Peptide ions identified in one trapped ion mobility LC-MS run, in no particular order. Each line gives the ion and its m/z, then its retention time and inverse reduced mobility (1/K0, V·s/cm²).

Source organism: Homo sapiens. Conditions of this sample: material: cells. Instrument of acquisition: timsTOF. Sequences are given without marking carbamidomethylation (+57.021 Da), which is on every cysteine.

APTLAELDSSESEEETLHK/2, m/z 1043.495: 39.9 min, 1/K0 1.255
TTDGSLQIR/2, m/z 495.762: 18.9 min, 1/K0 0.856
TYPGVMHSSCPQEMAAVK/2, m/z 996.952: 32.0 min, 1/K0 1.180
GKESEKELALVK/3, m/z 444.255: 14.8 min, 1/K0 0.781
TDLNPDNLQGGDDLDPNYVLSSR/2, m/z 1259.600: 64.5 min, 1/K0 1.319
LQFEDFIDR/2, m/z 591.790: 63.5 min, 1/K0 0.911
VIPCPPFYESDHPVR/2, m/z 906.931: 45.8 min, 1/K0 1.119
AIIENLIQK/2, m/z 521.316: 47.2 min, 1/K0 0.867
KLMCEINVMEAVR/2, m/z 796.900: 50.3 min, 1/K0 1.064
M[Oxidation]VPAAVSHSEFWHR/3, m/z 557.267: 32.0 min, 1/K0 0.834
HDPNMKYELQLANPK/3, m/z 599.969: 32.1 min, 1/K0 0.897
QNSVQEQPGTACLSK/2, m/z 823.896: 16.6 min, 1/K0 1.044
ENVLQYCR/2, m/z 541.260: 25.3 min, 1/K0 0.865
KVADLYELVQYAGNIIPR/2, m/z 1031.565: 86.2 min, 1/K0 1.179
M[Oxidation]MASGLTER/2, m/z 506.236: 14.5 min, 1/K0 0.846
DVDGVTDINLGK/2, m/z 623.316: 42.4 min, 1/K0 0.925
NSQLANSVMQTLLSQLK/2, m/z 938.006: 87.6 min, 1/K0 1.159
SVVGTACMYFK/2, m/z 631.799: 48.0 min, 1/K0 0.950
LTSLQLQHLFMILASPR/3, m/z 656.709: 86.0 min, 1/K0 0.902
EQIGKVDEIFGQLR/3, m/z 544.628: 56.7 min, 1/K0 0.838
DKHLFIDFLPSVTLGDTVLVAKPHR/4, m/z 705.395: 78.9 min, 1/K0 0.985
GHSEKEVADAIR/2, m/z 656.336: 9.7 min, 1/K0 0.977
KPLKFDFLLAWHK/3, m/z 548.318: 61.7 min, 1/K0 0.849
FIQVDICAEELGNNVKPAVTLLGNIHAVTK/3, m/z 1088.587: 80.2 min, 1/K0 1.202
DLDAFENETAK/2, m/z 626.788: 34.8 min, 1/K0 0.937
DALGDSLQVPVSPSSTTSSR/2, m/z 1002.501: 51.0 min, 1/K0 1.169
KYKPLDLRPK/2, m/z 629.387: 12.9 min, 1/K0 0.947
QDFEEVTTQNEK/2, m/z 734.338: 21.2 min, 1/K0 0.997
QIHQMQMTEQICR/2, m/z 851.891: 25.2 min, 1/K0 1.068
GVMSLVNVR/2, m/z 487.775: 46.5 min, 1/K0 0.850